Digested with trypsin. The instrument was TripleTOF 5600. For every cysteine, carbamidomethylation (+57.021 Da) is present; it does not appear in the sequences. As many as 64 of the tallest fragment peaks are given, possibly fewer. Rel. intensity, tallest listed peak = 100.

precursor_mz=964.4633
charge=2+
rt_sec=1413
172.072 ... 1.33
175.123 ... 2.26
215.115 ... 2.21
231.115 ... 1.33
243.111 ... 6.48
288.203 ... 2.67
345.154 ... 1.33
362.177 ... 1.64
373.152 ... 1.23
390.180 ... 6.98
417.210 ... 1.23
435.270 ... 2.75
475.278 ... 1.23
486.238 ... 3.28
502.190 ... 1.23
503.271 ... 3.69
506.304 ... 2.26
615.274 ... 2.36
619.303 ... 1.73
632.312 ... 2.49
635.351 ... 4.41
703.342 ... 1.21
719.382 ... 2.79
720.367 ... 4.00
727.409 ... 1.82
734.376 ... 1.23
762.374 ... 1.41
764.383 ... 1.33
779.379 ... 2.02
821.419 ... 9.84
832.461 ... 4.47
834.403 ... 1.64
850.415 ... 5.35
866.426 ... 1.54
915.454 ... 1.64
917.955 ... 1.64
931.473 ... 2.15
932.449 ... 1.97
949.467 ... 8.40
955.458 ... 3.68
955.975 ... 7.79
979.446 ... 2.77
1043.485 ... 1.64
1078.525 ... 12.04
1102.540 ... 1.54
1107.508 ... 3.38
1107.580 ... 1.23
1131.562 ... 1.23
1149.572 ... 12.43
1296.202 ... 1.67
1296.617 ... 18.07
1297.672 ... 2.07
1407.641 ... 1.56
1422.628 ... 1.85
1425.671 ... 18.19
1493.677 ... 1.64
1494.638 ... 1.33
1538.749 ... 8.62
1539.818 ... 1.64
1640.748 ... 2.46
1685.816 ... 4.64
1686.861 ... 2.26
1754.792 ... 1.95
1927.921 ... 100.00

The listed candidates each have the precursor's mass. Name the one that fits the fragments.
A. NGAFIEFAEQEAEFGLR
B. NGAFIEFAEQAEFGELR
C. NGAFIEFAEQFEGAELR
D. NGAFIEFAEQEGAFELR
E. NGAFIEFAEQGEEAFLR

Answer: E
Looking at matched b and y ions, we get 19 for A, 19 for B, 19 for C, 20 for D and 25 for E.

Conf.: 0.99
Peak assignments: y(2) 288.203, y(3) 435.270, y(4) 506.304, y(5) 635.351, y(6) 764.383, y(7) 821.419, y(8) 949.467, y(9) 1078.525, y(10) 1149.572, y(11) 1296.617, y(12) 1425.671, y(13) 1538.749, y(14) 1685.816, b(2) 172.072, b(3) 243.111, b(4) 390.180, b(5) 503.271, b(6) 632.312, b(7) 779.379, b(8) 850.415, b(9) 979.446, b(10) 1107.508, b(13) 1422.628, b(14) 1493.677, b(15) 1640.748, y(8)-18 931.473, y(8)-17 932.449, y(10)-18 1131.562, y(12)-18 1407.641, y(14)-18^2+ 834.403, b(4)-17 373.152, b(5)-17 486.238, b(6)-17 615.274, a(3) 215.115, precursor-18^2+ 955.458, precursor 1927.921